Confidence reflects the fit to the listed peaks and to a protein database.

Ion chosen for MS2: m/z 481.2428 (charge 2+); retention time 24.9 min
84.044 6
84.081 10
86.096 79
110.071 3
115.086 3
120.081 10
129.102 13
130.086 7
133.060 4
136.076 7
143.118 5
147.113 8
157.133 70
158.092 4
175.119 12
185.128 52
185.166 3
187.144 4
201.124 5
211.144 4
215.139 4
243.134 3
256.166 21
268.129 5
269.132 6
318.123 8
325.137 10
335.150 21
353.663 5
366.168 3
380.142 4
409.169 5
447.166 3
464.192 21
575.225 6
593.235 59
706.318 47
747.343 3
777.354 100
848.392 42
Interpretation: LAALEEC[Carbamidomethyl]R (very high, 99%)
Molecular formula: C39H68N12O14S | Precursor error: +1.2 ppm | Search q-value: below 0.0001 | Species: Pisum sativum | Neutral mass: 960.471 Da
Identified fragments: E-H2O immonium = 84.04, L/I immonium = 86.10, a2 = 157.13, y1-NH3 = 158.09, y1 = 175.12, b2 = 185.13, internal-LE-CO = 215.14, internal-LE = 243.13, b3 = 256.17, y2-NH3 = 318.12, y2 = 335.15, y5++ = 353.66, y3-NH3 = 447.17, y3 = 464.19, y4-H2O = 575.23, y4 = 593.24, y5 = 706.32, y6 = 777.35, y7 = 848.39

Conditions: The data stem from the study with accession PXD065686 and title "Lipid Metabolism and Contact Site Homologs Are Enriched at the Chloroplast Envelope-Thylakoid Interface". Sample from Lathyrus oleraceus. Experimental condition: material: chloroplast membrane fraction; extract: sucrose gradient membrane fraction, in-gel tryptic digest. The protease here was trypsin. Measured on Orbitrap Eclipse.